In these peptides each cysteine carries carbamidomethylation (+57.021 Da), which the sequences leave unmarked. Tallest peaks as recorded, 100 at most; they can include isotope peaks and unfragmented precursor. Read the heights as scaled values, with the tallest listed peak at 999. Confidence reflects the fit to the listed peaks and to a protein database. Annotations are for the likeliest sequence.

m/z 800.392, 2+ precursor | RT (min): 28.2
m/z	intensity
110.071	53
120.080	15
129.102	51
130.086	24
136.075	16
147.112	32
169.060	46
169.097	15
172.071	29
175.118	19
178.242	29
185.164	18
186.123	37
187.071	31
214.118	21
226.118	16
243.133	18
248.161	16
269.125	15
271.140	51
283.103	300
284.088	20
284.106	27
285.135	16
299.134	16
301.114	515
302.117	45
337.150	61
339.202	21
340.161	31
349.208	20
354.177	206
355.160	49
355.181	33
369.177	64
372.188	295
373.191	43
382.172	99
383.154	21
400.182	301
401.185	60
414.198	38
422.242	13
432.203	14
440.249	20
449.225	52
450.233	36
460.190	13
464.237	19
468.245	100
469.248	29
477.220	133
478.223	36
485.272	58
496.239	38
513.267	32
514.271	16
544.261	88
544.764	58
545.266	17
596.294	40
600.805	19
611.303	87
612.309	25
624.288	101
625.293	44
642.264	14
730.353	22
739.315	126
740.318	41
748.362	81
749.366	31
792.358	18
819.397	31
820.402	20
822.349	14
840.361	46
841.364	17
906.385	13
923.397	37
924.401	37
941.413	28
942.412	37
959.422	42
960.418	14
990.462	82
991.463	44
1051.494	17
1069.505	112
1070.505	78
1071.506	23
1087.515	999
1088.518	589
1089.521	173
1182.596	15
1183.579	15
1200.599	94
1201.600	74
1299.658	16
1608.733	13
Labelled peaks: 147.11 y1, 248.16 y2, 349.21 y3, 464.24 y4, 611.30 y5, 748.36 y6, 819.40 y7, 990.46 y9, 1087.52 y10, 544.26 y10^2+, 1200.60 y11, 600.81 y11^2+, 1299.66 y12, 187.07 b2, 301.11 b3, 400.18 b4, 513.27 b5, 129.10 y1-18, 130.09 y1-17, 730.35 y6-18, 1069.51 y10-18, 1182.60 y11-18, 1183.58 y11-17, 169.06 b2-18, 283.10 b3-18, 284.09 b3-17, 382.17 b4-18, 383.15 b4-17, 496.24 b5-17, 372.19 a4, 485.27 a5, 172.07 int. GN, 186.12 int. NV-28, 214.12 int. NV, 269.13 int. PGN, 271.14 int. GNV, 285.14 int. HF, 340.16 int. PGNA, 477.22 int. PGNAH, 624.29 int. PGNAHF, 110.07 imm H, 120.08 imm F, 284.11 b3-18 M+1, 302.12 b3 M+1, 373.19 a4 M+1, 401.19 b4 M+1, 478.22 int. PGNAH M+1, 514.27 b5 M+1, 544.76 y10^2+ M+1, 545.27 y10^2+ M+2, 612.31 y5 M+1, 625.29 int. PGNAHF M+1, 749.37 y6 M+1, 820.40 y7 M+1, 991.46 y9 M+1, 1070.51 y10-18 M+1, 1071.51 y10-18 M+2, 1088.52 y10 M+1, 1089.52 y10 M+2, 1201.60 y11 M+1
Plausible peptides:
  EGNVIPGNAHFDTTK, 99%
PTMs: none | Explained intensity: 79% | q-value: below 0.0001 | Observed mass: 1598.769 Da

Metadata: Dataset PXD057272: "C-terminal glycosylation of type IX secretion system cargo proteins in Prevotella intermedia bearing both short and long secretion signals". The sample derives from Prevotella intermedia ATCC 25611 = DSM 20706. Recorded for this sample: strain: ATCC 25611; medium: brain-heart infusion and tryptic soy broth with hemin, vitamin K and cysteine; time: 24 h growth. The digesting enzyme was trypsin. The mass spectrometer used for acquisition was Orbitrap Fusion Lumos.